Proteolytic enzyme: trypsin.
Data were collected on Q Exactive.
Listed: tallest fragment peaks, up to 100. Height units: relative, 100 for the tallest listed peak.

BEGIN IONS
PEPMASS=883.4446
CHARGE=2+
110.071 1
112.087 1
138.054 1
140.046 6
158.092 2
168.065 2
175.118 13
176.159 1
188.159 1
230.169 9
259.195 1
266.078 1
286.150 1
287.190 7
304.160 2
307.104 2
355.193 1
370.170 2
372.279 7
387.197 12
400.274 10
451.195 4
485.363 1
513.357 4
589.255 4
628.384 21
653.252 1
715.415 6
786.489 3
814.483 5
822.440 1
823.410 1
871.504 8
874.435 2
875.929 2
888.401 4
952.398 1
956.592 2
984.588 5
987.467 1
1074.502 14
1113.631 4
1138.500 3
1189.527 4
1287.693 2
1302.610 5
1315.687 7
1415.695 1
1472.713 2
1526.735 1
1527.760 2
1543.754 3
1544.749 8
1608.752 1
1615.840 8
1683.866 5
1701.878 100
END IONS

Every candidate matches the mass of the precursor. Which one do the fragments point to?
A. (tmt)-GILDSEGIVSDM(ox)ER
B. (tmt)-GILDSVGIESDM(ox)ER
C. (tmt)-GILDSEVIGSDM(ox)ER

Best fit: B
Matching the b and y ions to the spectrum gives 12 for A, 16 for B and 12 for C.

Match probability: 0.99
Peak annotations:
628.384 b4
1074.502 y10-CH4SO
175.118 y1
387.197 y3-CH4SO
400.274 b2
230.169 whole tag
871.504 b7
372.279 a2
1315.687 b11
287.190 b1
715.415 b5
814.483 b6
1302.610 y12-CH4SO
984.588 b8
589.255 y5-CH4SO
888.401 y8-CH4SO
513.357 b3
1113.631 b9
1189.527 y11-CH4SO
451.195 y3
786.489 a6
1138.500 y10
304.160 y2
874.435 p-H2O 2+
956.592 a8
1287.693 a11
1527.760 b13-CH4SO
158.092 y1-NH3
1415.695 y13-CH4SO
485.363 a3
987.467 y9-CH4SO
112.087 immonium R-NH3
286.150 y2-H2O
259.195 a1
952.398 y8
653.252 y5